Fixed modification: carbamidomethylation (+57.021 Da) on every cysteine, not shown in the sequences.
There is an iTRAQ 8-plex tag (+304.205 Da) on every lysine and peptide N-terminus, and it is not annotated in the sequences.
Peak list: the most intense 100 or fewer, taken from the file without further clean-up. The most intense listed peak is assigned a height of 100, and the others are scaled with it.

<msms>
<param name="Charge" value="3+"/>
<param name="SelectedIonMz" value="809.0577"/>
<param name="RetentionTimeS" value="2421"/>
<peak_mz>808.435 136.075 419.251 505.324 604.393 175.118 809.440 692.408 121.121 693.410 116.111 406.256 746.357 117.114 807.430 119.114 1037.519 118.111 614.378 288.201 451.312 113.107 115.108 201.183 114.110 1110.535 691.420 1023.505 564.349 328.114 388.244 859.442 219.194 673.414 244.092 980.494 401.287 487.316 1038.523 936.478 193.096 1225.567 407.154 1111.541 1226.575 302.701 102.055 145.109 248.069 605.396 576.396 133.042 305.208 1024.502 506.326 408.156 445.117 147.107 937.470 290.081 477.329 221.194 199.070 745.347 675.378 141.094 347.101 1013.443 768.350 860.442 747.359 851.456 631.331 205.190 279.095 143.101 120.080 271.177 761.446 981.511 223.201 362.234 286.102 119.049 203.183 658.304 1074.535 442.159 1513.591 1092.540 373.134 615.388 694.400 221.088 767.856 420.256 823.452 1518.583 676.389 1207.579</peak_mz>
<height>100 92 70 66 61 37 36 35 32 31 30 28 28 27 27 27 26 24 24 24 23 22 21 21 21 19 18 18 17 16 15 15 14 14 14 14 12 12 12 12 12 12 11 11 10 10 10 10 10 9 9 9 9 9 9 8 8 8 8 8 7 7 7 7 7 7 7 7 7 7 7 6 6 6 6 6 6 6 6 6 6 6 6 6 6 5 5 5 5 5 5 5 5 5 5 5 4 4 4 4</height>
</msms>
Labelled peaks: 175.118 y1, 288.201 y2, 401.287 y3, 564.349 y4, 692.408 y5, 807.430 y6, 936.478 y7, 1023.505 y8, 1110.535 y9, 1225.567 y10, 406.256 b1, 505.324 b2, 604.393 b3, 691.420 b4, 851.456 b5, 980.494 b6, 1037.519 b7, 271.177 y2-NH3, 675.378 y5-NH3, 1092.540 y9-H2O, 487.316 b2-H2O, 673.414 b4-H2O, 477.329 a2, 576.396 a3, 823.452 a5, 193.096 int. GY-CO, 221.088 int. GY, 244.092 int. DQ, 248.069 int. SC, 279.095 int. YD, 290.081 int. CE, 347.101 int. CEG, 373.134 int. EDQ, 407.154 int. DQY, 102.055 Imm-E, 133.042 Imm-C(cam), 136.075 Imm-Y, 305.208 tag ion, 113.107 reporter, 114.110 reporter, 115.108 reporter, 116.111 reporter, 117.114 reporter, 118.111 reporter, 119.114 reporter, 121.121 reporter, 506.326 b2 isotope, 605.396 b3 isotope, 676.389 y5-NH3 isotope, 693.410 y5 isotope, 937.470 y7 isotope, 981.511 b6 isotope, 1024.502 y8 isotope, 1038.523 b7 isotope, 1111.541 y9 isotope, 1226.575 y10 isotope
Leading candidate: TVVSCEGYDSSEDQYILR [99%]
Formula: C96[13C]7H161N26[15N]O38S | Error: +3.7 ppm | Matched intensity: 64% | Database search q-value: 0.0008

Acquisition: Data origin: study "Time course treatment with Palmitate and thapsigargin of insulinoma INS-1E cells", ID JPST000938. Organism(s): Rattus rattus. Sample conditions: material: INS-1E insulinoma cells; strain: INS-1E. Digest: trypsin. MS/MS on LTQ Orbitrap Velos, fragmentation by HCD.